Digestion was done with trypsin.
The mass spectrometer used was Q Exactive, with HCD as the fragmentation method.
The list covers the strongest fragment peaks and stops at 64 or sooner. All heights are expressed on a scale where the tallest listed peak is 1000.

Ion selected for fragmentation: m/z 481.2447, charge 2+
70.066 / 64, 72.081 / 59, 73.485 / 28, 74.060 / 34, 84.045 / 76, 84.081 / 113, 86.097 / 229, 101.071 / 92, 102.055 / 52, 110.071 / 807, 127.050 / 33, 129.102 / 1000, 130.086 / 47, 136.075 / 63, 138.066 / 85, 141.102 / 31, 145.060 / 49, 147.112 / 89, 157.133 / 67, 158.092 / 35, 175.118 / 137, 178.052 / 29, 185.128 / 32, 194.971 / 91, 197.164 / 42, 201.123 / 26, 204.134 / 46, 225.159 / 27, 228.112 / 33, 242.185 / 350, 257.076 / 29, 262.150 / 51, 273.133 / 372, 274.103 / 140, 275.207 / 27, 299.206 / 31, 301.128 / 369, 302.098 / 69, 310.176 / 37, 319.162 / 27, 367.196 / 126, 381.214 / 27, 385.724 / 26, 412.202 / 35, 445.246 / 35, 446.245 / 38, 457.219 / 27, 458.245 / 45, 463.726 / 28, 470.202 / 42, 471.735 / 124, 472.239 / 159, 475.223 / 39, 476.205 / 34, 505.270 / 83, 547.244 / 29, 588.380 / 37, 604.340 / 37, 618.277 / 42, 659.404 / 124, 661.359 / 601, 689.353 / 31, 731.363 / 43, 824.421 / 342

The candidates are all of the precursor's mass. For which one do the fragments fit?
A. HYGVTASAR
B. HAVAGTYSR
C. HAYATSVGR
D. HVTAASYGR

The answer is A.

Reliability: confident, 99%
Peak annotations:
72.081: imm. V
74.060: imm. T
110.071: imm. H
136.075: imm. Y
158.092: y1-NH3
175.118: y1
201.123: VT internal
273.133: a2
301.128: b2
457.219: b4
472.239: parent-H2O++
505.270: y5
604.340: y6
661.359: y7
824.421: y8